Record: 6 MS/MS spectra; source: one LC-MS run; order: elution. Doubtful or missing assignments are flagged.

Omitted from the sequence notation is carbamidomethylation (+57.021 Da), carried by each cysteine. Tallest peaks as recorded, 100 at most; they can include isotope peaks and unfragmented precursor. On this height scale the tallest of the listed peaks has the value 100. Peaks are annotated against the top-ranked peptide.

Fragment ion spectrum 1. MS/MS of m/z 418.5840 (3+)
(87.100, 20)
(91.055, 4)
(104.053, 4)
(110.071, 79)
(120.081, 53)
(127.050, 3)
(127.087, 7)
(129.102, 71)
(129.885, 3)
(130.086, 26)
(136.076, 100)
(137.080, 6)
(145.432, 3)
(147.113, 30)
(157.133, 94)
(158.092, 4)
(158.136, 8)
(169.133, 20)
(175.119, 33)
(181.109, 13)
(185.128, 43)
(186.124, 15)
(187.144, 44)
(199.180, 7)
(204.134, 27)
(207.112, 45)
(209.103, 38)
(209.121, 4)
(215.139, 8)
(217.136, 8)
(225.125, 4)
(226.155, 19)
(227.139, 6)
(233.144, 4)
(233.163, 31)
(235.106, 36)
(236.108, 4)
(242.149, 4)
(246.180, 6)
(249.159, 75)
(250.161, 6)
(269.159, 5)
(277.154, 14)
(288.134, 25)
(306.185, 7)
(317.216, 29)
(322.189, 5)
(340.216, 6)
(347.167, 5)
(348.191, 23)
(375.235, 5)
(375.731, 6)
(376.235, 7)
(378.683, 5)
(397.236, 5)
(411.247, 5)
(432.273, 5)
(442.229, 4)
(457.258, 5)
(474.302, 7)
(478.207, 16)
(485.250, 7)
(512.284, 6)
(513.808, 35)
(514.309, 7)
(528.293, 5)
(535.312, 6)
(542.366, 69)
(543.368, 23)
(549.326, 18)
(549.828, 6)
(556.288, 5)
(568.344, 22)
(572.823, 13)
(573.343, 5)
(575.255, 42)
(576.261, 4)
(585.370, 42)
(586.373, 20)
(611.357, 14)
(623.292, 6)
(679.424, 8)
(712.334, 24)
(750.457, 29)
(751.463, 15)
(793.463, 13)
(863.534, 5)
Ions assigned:
  110.071 Imm-H
  129.102 a1
  130.086 y1-17
  136.076 Imm-Y
  137.080 Imm-Y 13C
  147.113 y1
  186.124 y2-18
  204.134 y2
  317.216 y3
  322.189 internal IAH
  340.216 y6^2+
  348.191 internal AYI
  375.731 y7^2+
  432.273 y8^2+
  485.250 internal YIAH
  513.808 y9^2+
  514.309 y9^2+ 13C
  542.366 y5
  543.368 y5 13C
  549.326 y10^2+
  549.828 y10^2+ 13C
  679.424 y6
  750.457 y7
  751.463 y7 13C
  863.534 y8
First choice: (carb)-LAYIAHPKLGK, probability 99%
Modified residues: carbamylation on the N-terminus; Chemical formula: C59H96N16O14; Monoisotopic mass: 1252.7292 Da; Source protein: Large ribosomal subunit protein eL29 (RPL29, P47914); Species: Homo sapiens

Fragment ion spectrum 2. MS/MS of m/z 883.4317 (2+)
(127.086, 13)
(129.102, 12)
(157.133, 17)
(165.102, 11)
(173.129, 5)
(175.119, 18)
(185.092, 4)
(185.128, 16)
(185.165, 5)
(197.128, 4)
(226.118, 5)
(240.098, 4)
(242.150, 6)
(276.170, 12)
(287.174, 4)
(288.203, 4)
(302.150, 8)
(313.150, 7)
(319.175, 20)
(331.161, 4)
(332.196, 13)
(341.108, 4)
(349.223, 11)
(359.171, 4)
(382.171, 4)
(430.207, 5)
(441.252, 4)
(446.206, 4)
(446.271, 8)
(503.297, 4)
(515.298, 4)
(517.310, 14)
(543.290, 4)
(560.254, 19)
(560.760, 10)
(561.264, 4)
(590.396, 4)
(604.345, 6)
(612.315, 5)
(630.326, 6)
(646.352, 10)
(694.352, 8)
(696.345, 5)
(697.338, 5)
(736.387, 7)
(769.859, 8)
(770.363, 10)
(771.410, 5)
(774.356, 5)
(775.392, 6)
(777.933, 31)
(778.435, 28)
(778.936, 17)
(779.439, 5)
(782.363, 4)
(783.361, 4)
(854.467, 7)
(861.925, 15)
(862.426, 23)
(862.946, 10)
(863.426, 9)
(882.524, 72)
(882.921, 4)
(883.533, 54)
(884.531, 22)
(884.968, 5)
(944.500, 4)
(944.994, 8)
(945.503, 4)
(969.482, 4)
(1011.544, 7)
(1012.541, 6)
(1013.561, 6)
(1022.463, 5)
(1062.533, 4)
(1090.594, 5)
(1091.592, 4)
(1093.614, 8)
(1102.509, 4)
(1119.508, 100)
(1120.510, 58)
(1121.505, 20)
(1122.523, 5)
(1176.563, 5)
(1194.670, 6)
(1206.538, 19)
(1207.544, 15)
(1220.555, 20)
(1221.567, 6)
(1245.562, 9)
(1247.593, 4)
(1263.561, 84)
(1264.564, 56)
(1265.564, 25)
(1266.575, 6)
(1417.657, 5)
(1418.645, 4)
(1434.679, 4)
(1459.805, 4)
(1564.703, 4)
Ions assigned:
  175.119 y1
  185.092 internal SP
  276.170 internal FK
  288.203 y2
  446.271 y4
  503.297 b4
  517.310 y5
  543.290 b5-17
  560.254 y10^2+
  560.760 y10^2+ 13C
  561.264 y10^2+ 13C2
  630.326 b6-17
  646.352 y6
  769.859 y14^2+
  770.363 y14^2+ 13C
  775.392 y7
  862.426 y8
  863.426 y8 13C
  1022.463 y9
  1102.509 b10-18
  1119.508 y10
  1120.510 y10 13C
  1121.505 y10 13C2
  1206.538 y11
  1207.544 y11 13C
  1245.562 y12-18
  1263.561 y12
  1264.564 y12 13C
  1265.564 y12 13C2
  1266.575 y12 13C3
First choice: (carb)-AIFKGSPCSEEAGTLR, probability 85%; alternatively AIFK(carb)GSPCSEEAGTLR, probability 15%
The fragments leave the site open.
Modified residues: carbamylation on the N-terminus; Chemical formula: C74H120N22O26S; Monoisotopic mass: 1764.8465 Da; Source protein: Fanconi anemia group I protein (FANCI, Q9NVI1); Species: Homo sapiens

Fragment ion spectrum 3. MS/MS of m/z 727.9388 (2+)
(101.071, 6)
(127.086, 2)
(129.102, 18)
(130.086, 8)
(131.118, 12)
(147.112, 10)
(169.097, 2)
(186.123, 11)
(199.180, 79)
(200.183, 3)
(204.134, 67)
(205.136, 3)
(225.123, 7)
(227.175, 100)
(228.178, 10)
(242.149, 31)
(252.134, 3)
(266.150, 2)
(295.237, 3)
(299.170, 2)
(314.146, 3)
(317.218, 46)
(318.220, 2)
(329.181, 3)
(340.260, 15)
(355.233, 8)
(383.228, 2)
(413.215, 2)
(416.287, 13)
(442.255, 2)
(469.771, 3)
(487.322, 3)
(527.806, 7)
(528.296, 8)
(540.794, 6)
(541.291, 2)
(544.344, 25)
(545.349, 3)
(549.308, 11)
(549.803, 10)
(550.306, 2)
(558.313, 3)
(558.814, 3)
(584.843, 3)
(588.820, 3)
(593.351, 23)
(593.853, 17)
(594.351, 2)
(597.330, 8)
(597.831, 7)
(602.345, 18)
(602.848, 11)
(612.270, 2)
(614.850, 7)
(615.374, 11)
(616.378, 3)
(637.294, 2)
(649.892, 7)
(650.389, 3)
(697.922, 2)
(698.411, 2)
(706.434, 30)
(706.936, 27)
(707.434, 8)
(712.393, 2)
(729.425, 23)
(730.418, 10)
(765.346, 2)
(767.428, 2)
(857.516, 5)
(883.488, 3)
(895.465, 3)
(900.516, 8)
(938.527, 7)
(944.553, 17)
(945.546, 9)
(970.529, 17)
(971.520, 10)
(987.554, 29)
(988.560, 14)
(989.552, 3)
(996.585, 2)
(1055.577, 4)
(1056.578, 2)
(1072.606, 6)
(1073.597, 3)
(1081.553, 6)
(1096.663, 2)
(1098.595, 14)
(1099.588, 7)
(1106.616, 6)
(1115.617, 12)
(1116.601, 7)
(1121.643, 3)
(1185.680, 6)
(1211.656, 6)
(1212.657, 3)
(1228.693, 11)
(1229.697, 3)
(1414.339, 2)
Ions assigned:
  101.071 Imm-Q
  129.102 y1-18
  130.086 y1-17
  147.112 y1
  186.123 y2-18
  199.180 a2
  200.183 a2 13C
  204.134 y2
  205.136 y2 13C
  227.175 b2
  228.178 b2 13C
  242.149 internal LQ
  299.170 internal AGAV
  314.146 internal NAGA
  317.218 y3
  318.220 y3 13C
  329.181 internal LQS
  340.260 b3
  355.233 internal LLQ
  416.287 y4
  442.255 y9-17^2+
  487.322 y5
  544.344 y6
  545.349 y6 13C
  549.308 y11-18^2+
  549.803 y11-17^2+
  550.306 y11-17^2+ 13C
  558.313 y11^2+
  558.814 y11^2+ 13C
  614.850 y12^2+
  615.374 y7
  616.378 y7 13C
  712.393 y8-17
  883.488 y9-17
  900.516 y9
  970.529 y10-17
  987.554 y10
  988.560 y10 13C
  1098.595 y11-17
  1115.617 y11
  1121.643 b11-17
  1211.656 y12-17
  1212.657 y12-17 13C
  1228.693 y12
  1229.697 y12 13C
First choice: ILLQSK(carb)NAGAVIGK, probability 70%; alternatively (carb)-ILLQSKNAGAVIGK, probability 30%
The fragments leave the site open.
Source protein: Heterogeneous nuclear ribonucleoprotein K (HNRNPK, P61978); Species: Homo sapiens

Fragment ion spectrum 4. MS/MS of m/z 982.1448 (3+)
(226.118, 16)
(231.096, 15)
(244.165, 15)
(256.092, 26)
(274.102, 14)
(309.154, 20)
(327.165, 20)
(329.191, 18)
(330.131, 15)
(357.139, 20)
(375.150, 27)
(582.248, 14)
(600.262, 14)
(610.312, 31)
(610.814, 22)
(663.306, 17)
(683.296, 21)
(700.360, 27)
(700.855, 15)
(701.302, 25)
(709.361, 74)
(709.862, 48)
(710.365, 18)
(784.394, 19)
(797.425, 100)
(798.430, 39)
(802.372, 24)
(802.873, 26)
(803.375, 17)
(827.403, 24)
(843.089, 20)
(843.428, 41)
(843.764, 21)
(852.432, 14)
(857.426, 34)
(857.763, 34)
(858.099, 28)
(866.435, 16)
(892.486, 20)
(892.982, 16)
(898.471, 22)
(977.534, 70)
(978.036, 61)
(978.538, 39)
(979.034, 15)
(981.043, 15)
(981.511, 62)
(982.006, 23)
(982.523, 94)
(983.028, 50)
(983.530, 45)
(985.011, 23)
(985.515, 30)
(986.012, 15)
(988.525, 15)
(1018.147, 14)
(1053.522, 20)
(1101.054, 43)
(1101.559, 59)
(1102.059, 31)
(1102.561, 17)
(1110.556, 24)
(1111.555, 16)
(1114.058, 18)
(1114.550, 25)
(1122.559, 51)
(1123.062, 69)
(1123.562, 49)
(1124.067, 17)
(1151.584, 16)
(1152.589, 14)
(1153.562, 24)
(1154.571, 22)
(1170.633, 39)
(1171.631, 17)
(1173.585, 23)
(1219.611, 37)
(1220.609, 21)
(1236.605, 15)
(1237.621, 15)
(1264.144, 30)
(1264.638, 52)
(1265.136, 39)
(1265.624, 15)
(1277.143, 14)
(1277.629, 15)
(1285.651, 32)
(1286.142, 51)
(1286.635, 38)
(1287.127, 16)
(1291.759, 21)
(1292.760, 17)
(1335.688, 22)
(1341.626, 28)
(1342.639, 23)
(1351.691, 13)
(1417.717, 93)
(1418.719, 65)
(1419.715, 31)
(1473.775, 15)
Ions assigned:
  226.118 internal PGA
  256.092 b3-18
  274.102 b3
  327.165 internal TPGA
  329.191 y3
  357.139 b4-18
  375.150 b4
  582.248 b7-18
  600.262 b7
  610.312 y13^2+
  610.814 y13^2+ 13C
  683.296 b8-18
  701.302 b8
  709.361 y15^2+
  709.862 y15^2+ 13C
  710.365 y15^2+ 13C2
  797.425 y9
  798.430 y9 13C
  898.471 y10
  1114.058 y22-17^2+
  1114.550 y22-17^2+ 13C
  1122.559 y12
  1123.562 y12 13C
  1219.611 y13
  1220.609 y13 13C
  1285.651 y26^2+
  1286.142 y26^2+ 13C
  1286.635 y26^2+ 13C2
  1287.127 y26^2+ 13C3
  1417.717 y15
  1418.719 y15 13C
  1419.715 y15 13C2
First choice: GSETPGATPGSK(carb)IWDPTPSHTPAGAATPGR, probability 99%
Modified residues: carbamylation on K12; Chemical formula: C126H194N38O44; Monoisotopic mass: 2943.4111 Da; Source protein: Splicing factor 3B subunit 1 (SF3B1, O75533); Species: Homo sapiens

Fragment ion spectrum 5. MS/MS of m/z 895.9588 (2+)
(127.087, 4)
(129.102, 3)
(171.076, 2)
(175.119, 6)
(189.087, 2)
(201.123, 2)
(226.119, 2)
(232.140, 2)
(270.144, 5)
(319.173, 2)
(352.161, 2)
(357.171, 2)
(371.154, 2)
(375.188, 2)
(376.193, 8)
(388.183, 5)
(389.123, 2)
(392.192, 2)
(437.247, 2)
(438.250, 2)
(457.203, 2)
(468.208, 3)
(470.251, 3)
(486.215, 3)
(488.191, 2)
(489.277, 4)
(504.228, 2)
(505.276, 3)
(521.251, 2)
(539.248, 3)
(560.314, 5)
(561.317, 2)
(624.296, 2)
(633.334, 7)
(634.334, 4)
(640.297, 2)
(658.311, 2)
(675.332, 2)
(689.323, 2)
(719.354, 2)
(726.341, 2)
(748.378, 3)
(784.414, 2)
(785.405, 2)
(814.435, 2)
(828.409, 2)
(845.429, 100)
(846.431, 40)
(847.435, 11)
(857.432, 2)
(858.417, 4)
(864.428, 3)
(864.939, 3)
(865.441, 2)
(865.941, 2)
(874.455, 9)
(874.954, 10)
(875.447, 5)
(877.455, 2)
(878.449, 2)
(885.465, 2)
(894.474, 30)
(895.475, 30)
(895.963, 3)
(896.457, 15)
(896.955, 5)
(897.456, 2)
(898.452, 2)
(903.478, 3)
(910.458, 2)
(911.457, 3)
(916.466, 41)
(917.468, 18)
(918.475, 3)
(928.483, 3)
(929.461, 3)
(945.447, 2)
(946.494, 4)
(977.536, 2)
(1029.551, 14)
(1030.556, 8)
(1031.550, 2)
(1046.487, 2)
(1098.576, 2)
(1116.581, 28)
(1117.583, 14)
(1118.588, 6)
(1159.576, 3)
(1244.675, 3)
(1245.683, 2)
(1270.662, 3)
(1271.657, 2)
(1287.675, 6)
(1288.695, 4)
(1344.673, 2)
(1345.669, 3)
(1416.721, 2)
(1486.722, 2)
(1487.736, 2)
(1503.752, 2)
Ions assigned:
  171.076 b2-18
  175.119 y1
  189.087 b2
  201.123 internal SL
  226.119 internal APG
  232.140 y2
  270.144 b3-18
  319.173 y3
  375.188 b4
  376.193 y4
  388.183 internal SEK(carb)
  486.215 b5-18
  489.277 y5
  504.228 b5
  560.314 y6
  561.317 y6 13C
  675.332 b6
  748.378 y8
  828.409 y9-17
  845.429 y9
  846.431 y9 13C
  847.435 y9 13C2
  857.432 b8-18
  858.417 b8-17
  916.466 y10
  917.468 y10 13C
  918.475 y10 13C2
  929.461 b9-17
  1029.551 y11
  1030.556 y11 13C
  1031.550 y11 13C2
  1098.576 y12-18
  1116.581 y12
  1117.583 y12 13C
  1118.588 y12 13C2
  1270.662 y13-17
  1271.657 y13-17 13C
  1287.675 y13
  1416.721 y14
  1486.722 y15-17
  1487.736 y15-17 13C
  1503.752 y15
First choice: TSVSEK(carb)SLAPGMALGSGR, probability 99%
Modified residues: carbamylation on K6; Chemical formula: C73H127N23O27S; Monoisotopic mass: 1789.8992 Da; Source protein: Ladinin-1 (LAD1, O00515); Species: Homo sapiens

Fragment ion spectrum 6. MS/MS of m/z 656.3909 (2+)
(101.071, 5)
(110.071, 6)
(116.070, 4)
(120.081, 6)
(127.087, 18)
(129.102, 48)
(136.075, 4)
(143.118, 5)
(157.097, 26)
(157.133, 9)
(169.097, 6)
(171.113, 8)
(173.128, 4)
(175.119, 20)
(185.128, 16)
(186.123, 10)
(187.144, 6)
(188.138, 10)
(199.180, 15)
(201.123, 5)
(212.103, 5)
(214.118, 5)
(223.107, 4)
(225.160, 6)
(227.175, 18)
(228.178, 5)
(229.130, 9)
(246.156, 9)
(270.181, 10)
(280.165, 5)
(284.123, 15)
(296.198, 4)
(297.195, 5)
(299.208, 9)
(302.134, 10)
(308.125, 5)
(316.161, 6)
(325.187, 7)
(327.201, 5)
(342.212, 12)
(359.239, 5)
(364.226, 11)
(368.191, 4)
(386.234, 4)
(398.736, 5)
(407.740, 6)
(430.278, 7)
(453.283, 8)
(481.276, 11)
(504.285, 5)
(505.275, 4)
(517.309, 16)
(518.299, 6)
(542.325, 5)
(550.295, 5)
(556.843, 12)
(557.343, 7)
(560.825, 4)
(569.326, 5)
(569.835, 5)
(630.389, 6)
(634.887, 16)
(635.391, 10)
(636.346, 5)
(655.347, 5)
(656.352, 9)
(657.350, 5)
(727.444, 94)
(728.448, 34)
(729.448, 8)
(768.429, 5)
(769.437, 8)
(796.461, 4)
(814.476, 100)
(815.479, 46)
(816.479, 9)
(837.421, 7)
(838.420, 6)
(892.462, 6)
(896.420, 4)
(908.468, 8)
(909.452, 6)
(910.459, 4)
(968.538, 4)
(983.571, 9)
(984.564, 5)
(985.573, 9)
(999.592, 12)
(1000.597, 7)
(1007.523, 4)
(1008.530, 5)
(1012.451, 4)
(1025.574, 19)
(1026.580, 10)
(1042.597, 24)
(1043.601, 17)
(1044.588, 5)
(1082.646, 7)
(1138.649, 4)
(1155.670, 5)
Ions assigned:
  129.102 a2
  143.118 internal LG-28
  157.097 b2
  157.133 internal AL-28
  171.113 internal LG
  173.128 internal LS-28
  175.119 y1
  185.128 internal AL
  201.123 internal LS
  229.130 y2-17
  246.156 y2
  270.181 b3
  299.208 a4
  316.161 internal GK(carb)S
  327.201 b4
  342.212 y3-17
  359.239 y3
  364.226 y7^2+
  398.736 y8-18^2+
  407.740 y8^2+
  430.278 y4
  481.276 b5-17
  517.309 y5
  560.825 b12-17^2+
  569.326 b12^2+
  569.835 y11-17^2+
  630.389 y6
  727.444 y7
  728.448 y7 13C
  729.448 y7 13C2
  796.461 y8-18
  814.476 y8
  815.479 y8 13C
  816.479 y8 13C2
  968.538 y9-17
  985.573 y9
  1025.574 y10-17
  1026.580 y10-17 13C
  1042.597 y10
  1043.601 y10 13C
  1138.649 y11-17
  1155.670 y11
First choice: GVLGK(carb)SPLSALAR, probability 98%
Modified residues: carbamylation on K5; Chemical formula: C57H102N18O17; Monoisotopic mass: 1310.7670 Da; Source protein: Myb-binding protein 1A (MYBBP1A, Q9BQG0); Species: Homo sapiens

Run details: The sample was obtained from Homo sapiens. The sample: strain: LoVo. The protease used was trypsin. Which fragmentation method? HCD.